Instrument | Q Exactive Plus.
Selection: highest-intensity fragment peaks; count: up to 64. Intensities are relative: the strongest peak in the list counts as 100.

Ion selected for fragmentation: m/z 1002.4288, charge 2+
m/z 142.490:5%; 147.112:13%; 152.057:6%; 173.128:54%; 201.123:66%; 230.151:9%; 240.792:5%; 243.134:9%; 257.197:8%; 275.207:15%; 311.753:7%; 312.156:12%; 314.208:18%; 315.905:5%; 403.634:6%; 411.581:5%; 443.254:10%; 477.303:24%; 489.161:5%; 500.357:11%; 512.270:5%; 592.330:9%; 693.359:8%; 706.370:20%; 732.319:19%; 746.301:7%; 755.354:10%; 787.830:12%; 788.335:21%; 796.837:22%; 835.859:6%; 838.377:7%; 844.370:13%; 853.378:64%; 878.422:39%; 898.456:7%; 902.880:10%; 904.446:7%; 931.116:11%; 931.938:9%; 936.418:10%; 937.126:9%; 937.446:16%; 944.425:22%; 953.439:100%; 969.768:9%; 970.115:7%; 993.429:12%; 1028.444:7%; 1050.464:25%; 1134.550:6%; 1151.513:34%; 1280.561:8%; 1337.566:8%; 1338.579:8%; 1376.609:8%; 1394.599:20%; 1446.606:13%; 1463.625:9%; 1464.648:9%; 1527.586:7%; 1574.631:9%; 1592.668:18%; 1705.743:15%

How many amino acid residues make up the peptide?
The peptide has 19 residues.

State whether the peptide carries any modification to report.
Yes, specifically phosphorylation on S5.

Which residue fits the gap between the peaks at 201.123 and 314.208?
The distance between the peaks is 113.085, which fits the residue mass of leucine or isoleucine (L/I), 113.084.

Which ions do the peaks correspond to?
147.112 = y1 | 275.207 = y2 | 477.303 = y4 | 592.330 = y5 | 706.370 = y6 | 878.422 = y8 | 993.429 = y9 | 1050.464 = y10 | 1151.513 = y11 | 1280.561 = y12 | 1337.566 = y13 | 1394.599 = y14 | 201.123 = b2 | 314.208 = b3 | 443.254 = b4 | 257.197 = y2-H2O | 1376.609 = y14-H2O | 1463.625 = y15-H3PO4 | 732.319 = y15-H3PO4^2 | 1592.668 = y16-H3PO4 | 796.837 = y16-H3PO4^2 | 1705.743 = y17-H3PO4 | 853.378 = y17-H3PO4^2 | 512.270 = b5-H3PO4 | 755.354 = b8-H3PO4 | 1028.444 = b11-H3PO4 | 173.128 = a2 | 953.439 = precursor-H3PO4^2 | 230.151 = int(TK) | 243.134 = int(LE) | 1338.579 = y13+i | 1464.648 = y15-H3PO4+i

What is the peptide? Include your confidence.
TVLES(+79.97)GGETGDGDNDTTKK
Reliability: 0.99
Other possibilities: -

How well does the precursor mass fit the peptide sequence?
Error in ppm: +3.1 (calculated m/z 1002.4257).

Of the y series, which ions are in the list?
y1, y2, y4, y5, y6, y8, y9, y10, y11, y12, y13 and y14.

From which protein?
H/ACA ribonucleoprotein complex subunit DKC1 (Dkc1, Q9ESX5), residues 477 to 495.

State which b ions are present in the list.
b2, b3 and b4.